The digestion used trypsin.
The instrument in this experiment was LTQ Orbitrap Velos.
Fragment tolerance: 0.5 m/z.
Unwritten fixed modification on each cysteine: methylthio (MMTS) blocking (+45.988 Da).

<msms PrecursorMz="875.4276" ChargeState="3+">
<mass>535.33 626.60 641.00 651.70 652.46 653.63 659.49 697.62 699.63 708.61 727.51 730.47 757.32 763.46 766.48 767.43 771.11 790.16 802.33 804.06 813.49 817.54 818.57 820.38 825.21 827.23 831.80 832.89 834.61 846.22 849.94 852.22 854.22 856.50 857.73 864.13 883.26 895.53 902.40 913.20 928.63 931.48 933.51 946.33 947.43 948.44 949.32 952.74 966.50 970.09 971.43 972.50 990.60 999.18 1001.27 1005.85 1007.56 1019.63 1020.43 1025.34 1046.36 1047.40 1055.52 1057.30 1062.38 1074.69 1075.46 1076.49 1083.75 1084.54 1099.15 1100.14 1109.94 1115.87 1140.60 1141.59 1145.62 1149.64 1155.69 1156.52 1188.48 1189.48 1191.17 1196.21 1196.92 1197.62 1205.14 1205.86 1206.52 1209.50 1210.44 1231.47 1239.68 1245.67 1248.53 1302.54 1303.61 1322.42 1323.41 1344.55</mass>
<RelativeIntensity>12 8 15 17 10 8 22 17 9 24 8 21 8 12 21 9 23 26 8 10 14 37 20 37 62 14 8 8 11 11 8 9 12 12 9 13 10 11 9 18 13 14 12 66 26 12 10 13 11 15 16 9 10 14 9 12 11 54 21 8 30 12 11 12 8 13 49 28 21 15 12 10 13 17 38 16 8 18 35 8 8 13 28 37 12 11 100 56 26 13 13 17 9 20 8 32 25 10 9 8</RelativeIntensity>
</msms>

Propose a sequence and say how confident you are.
SKENQFCYYLGGLEESATGILKK
Conf.: 0.99

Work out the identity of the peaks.
- 1205.14: y(21)++
- 946.33: y(9) or y(17)++
- 1019.63: y(18)++
- 1075.46: y(10)
- 1140.60: y(20)++
- 817.54: y(8)
- 1302.54: y(13)
- 1046.36: b(8)
- 1076.49: y(10) isotope
- 790.16: y(15)++
- 1303.61: y(13) isotope
- 708.61: y(14)++
- 659.49: y(6)
- 730.47: y(7)
- 1083.75: y(19)++
- 1245.67: y(12)
- 818.57: y(8) isotope
- 1209.50: b(9)
- 1047.40: b(8) isotope
- 1322.42: b(10)
- 883.26: b(7)
- 1323.41: b(10) isotope
- 1239.68: b(22)++
- 1062.38: b(19)++

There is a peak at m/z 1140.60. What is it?
The ion y(20)++ gives the peak at m/z 1140.60; it corresponds to the last 20 residues (NQFCYYLGGLEESATGILKK), charge 2+.

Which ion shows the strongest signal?
It is y(21)++ at m/z 1205.14: the last 21 residues (ENQFCYYLGGLEESATGILKK), charge 2+.